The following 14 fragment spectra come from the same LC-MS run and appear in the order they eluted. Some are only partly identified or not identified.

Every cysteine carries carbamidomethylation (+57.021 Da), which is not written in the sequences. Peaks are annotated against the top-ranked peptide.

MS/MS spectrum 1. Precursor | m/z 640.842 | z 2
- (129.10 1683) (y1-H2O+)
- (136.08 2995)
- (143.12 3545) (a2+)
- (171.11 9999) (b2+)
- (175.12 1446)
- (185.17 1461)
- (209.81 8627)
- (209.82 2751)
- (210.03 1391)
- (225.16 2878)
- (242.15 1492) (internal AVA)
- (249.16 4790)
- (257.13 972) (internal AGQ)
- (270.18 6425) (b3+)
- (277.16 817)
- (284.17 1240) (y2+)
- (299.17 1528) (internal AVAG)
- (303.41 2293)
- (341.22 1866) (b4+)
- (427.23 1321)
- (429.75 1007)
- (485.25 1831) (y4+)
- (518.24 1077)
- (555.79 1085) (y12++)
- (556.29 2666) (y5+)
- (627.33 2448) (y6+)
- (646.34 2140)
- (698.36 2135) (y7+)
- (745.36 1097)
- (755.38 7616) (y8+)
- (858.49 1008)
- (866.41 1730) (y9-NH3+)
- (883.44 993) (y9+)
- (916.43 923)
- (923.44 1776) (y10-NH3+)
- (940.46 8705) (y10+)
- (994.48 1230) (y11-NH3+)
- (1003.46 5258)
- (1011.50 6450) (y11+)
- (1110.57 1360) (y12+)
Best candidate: VAVAGQGAAASNHK
Conf.: 0.99
Competing matches: none
Calculated monoisotopic mass: 1279.6633 Da

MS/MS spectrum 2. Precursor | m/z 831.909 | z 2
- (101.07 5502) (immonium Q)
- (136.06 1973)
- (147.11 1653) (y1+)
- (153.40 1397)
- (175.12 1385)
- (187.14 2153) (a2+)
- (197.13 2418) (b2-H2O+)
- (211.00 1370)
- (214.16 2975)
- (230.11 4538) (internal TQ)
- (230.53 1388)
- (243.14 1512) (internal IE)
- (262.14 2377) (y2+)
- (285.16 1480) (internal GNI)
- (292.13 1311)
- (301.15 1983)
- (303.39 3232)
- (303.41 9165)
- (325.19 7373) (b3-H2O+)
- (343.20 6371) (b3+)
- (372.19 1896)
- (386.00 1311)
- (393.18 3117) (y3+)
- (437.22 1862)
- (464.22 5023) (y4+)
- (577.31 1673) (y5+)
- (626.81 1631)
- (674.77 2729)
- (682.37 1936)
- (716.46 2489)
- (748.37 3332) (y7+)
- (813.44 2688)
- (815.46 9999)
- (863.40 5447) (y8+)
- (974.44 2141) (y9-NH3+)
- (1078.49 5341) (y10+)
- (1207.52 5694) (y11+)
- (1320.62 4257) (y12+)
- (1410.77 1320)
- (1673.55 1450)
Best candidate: ITQIESQN[Deamidated]GNIAMDK
Conf.: 0.98
Competing matches: none
Calculated monoisotopic mass: 1661.7931 Da

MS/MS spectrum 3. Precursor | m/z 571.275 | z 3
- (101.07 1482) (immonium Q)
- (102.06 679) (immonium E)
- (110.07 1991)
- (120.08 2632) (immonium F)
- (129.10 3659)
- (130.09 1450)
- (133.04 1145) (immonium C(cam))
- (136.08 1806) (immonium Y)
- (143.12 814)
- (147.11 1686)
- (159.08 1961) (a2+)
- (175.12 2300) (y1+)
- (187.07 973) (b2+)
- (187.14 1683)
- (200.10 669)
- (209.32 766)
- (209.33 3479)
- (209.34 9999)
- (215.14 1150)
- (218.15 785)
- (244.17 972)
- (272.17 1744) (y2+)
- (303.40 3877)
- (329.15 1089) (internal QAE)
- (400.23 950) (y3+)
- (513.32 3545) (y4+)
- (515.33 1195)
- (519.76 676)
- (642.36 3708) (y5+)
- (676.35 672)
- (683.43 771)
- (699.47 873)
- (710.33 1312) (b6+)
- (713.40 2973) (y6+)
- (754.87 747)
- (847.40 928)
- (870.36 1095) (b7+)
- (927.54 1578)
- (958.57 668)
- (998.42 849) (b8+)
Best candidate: DAFRGYCQAELQPR with an M+1 precursor
Conf.: 0.99
Competing matches: none
Calculated monoisotopic mass: 1709.7944 Da

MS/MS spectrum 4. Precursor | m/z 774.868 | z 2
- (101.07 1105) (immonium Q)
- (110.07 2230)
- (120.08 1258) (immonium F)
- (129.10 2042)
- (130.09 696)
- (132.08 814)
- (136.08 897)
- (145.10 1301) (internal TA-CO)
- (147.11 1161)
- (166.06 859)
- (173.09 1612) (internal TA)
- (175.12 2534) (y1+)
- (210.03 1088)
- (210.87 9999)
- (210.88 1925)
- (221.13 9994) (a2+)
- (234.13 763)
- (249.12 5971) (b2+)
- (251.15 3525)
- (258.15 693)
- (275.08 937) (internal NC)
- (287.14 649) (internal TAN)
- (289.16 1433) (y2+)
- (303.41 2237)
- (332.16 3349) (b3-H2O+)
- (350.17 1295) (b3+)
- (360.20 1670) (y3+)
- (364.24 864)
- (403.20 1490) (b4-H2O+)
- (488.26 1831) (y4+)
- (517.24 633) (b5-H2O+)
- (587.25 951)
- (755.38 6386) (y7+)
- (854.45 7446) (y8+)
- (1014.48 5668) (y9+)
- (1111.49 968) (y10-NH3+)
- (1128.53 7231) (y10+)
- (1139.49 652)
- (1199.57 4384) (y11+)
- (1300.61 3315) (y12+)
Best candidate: TFTANCVN[Ammonia-loss]GIQANR
Conf.: 0.70
Competing matches: none

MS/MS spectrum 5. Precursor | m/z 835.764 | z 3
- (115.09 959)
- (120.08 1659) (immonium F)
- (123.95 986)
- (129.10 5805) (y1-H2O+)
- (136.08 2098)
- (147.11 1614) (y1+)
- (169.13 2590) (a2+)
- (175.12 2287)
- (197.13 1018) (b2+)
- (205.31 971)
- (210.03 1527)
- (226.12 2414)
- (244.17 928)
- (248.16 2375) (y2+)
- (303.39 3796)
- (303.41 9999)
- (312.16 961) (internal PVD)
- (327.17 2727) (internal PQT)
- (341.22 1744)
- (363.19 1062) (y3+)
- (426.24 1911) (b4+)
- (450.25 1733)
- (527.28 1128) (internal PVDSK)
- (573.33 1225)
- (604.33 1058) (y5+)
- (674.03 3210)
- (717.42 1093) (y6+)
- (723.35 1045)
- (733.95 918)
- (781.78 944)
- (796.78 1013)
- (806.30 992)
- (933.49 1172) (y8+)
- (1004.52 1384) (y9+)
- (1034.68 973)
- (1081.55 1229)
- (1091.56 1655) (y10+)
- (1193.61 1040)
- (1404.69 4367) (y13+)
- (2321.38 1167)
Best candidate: VPQTPVDSKFPDTSASEIQIDTK with an M+2 precursor
Conf.: 0.99
Competing matches: none
Calculated monoisotopic mass: 2502.2490 Da

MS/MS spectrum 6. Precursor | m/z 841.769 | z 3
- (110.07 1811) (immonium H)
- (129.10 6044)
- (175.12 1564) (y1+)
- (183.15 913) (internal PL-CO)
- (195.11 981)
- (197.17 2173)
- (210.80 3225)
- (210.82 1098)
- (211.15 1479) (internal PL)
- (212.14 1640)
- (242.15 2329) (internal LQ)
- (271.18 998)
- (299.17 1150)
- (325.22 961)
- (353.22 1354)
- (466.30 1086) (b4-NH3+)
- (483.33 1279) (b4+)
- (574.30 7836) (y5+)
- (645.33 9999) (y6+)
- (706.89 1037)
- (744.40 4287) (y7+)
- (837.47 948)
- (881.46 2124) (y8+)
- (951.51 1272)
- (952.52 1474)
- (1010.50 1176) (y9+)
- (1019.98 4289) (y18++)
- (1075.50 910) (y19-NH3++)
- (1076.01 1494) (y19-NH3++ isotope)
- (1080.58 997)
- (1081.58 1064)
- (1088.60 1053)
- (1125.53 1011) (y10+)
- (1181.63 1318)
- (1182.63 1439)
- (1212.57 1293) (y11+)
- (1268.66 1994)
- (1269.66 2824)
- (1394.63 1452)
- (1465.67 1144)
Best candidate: KILQPLIDCDLSDEHVAPNSTR with an M+2 precursor
Conf.: 0.90
Competing matches: none
Calculated monoisotopic mass: 2520.2642 Da

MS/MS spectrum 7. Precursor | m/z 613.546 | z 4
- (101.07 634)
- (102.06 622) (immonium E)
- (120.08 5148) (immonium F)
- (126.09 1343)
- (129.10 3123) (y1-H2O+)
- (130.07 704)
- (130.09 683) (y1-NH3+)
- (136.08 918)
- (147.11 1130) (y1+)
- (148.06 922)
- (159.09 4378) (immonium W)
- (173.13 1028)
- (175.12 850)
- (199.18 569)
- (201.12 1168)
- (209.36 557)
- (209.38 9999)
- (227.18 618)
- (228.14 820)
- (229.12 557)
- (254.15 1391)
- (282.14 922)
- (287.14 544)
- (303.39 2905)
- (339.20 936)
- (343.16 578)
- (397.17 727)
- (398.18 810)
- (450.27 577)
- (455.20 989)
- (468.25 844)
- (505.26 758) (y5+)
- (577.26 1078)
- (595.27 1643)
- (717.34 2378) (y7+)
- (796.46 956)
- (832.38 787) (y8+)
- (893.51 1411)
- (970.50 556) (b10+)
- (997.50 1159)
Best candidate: AADKKGDNGIWVSFEDPDTAADK with an M+1 precursor
Conf.: 0.60
Competing matches: none

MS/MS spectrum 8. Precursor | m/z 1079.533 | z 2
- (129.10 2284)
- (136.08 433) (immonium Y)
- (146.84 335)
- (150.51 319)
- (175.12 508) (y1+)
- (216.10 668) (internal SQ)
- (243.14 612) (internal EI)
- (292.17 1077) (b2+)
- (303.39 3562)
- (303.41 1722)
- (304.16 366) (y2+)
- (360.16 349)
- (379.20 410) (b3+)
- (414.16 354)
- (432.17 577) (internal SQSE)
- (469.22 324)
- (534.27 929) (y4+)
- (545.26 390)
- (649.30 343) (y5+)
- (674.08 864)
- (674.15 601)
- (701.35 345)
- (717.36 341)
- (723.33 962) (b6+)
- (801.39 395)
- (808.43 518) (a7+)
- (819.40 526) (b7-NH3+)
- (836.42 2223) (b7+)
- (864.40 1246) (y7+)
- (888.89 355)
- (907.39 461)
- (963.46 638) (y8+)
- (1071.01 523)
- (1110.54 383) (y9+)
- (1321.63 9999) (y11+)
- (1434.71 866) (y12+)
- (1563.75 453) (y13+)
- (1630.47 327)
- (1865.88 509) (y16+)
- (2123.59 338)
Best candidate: YKSQSEIPNFVSQDVMER with an M+1 precursor
Conf.: 0.90
Competing matches: none
Calculated monoisotopic mass: 2156.0208 Da

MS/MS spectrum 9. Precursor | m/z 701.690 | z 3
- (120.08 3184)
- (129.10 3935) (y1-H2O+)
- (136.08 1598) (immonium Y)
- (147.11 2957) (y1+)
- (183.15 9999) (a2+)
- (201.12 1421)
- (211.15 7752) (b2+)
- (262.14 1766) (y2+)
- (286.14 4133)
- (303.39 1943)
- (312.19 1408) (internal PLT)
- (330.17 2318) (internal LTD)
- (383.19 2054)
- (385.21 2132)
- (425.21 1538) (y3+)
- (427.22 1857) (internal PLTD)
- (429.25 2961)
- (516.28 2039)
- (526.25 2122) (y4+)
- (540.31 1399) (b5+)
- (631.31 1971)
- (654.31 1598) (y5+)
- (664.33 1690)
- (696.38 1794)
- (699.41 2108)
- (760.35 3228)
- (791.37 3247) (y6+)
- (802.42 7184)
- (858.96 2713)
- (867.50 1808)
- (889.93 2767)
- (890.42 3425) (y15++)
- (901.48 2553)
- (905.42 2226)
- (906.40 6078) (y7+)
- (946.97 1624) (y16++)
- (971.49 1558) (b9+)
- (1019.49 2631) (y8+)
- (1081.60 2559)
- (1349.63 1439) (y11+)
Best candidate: LPLTDLTGCLIN[Deamidated]HQTYDK
Conf.: 0.98
Competing matches: none
Calculated monoisotopic mass: 2102.0354 Da

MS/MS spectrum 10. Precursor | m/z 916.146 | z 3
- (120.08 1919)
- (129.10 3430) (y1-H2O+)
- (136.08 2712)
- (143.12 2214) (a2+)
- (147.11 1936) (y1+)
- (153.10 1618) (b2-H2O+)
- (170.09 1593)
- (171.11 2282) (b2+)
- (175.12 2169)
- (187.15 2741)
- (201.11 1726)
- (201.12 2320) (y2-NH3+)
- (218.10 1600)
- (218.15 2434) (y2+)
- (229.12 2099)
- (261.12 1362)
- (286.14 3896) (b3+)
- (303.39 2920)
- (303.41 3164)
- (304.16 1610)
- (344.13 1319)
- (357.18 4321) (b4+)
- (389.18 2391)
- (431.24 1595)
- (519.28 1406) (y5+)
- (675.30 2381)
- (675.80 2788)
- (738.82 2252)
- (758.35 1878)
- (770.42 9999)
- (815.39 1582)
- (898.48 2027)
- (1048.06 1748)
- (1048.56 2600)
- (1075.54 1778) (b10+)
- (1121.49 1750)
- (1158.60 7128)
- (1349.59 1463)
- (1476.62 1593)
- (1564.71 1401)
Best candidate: AVDAVQIEINPLAETDKGEVISVDAK with a sodium ion in place of a proton (+21.982 Da); the site is not settled
Conf.: 0.40
Competing matches: none

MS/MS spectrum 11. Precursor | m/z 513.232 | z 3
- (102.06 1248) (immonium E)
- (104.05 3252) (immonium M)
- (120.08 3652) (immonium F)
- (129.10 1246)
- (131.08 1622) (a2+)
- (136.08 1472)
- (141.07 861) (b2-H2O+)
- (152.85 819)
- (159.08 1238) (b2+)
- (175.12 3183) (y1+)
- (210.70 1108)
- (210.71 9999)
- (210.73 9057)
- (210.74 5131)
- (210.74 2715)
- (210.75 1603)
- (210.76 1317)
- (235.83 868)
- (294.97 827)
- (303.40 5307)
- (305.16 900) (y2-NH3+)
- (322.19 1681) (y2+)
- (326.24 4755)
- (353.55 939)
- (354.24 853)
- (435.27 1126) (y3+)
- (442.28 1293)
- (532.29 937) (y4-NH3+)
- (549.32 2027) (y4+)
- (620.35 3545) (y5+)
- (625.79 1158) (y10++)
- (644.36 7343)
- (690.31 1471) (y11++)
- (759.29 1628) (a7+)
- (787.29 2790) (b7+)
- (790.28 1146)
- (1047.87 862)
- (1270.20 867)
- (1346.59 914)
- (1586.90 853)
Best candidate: ASENESFMANIFR plus a sodium ion in place of a proton (+21.982 Da), site not determined
Conf.: 0.90
Competing matches: none

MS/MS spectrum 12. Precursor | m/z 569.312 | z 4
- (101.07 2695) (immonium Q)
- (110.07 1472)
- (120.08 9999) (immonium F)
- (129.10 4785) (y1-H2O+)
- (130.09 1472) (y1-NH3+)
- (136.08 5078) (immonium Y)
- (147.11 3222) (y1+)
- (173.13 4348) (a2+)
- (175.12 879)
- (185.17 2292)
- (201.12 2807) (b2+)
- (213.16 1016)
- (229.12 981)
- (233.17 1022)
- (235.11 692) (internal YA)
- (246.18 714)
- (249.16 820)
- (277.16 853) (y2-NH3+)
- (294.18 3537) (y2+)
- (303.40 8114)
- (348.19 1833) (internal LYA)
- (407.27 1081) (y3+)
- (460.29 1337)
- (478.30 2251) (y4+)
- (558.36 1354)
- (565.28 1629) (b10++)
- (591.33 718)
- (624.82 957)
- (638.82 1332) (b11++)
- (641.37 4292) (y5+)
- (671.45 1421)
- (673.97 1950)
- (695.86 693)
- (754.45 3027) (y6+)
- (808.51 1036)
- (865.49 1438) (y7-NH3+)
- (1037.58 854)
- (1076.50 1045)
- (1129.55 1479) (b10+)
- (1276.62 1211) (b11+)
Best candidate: SLTKRPSDDEFLQLYALFK with an M+3 precursor
Conf.: 0.99
Competing matches: none
Calculated monoisotopic mass: 2270.1947 Da

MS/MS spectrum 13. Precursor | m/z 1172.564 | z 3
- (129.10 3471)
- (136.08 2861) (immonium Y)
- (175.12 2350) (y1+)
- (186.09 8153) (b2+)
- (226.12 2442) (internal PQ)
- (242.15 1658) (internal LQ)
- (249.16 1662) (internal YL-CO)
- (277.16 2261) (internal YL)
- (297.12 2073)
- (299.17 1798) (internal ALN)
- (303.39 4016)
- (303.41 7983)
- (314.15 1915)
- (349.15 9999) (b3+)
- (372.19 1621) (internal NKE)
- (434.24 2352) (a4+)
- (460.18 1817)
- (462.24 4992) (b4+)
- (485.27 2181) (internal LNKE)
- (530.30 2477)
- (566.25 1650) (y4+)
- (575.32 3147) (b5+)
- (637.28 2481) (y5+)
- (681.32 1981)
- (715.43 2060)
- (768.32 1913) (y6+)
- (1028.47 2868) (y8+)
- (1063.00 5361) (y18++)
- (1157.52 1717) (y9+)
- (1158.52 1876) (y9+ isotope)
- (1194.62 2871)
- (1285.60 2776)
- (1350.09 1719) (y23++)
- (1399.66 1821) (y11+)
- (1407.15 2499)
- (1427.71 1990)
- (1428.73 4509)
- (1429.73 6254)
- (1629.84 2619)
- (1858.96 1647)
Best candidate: GQYLLQLEGEQMPQDNSALNKEFLMAMMER with an M+1 precursor
Conf.: 0.90
Competing matches: none
Calculated monoisotopic mass: 3513.6401 Da

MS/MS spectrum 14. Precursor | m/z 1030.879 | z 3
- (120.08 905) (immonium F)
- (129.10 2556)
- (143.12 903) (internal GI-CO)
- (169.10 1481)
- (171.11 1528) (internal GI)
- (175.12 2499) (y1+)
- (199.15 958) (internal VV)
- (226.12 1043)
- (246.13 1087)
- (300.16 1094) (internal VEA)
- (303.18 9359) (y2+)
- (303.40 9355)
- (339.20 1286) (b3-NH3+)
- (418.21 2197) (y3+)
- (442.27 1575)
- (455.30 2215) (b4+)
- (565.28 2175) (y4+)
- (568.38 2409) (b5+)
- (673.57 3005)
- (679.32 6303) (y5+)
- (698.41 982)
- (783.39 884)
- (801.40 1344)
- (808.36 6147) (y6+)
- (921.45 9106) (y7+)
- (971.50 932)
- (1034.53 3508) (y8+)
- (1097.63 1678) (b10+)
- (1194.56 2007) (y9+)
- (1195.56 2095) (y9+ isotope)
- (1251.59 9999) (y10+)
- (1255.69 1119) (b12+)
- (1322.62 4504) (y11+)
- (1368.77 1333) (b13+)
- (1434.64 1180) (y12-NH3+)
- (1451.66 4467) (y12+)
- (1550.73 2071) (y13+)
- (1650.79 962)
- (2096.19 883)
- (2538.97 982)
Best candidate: LNKVLSVDEVTGIAVVEAGCILENFDQR with an M+2 precursor
Conf.: 0.99
Competing matches: none
Calculated monoisotopic mass: 3087.5911 Da

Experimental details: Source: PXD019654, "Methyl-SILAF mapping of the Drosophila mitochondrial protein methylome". Species of origin: Drosophila melanogaster. The digest was prepared with trypsin. MS/MS fragmentation: HCD.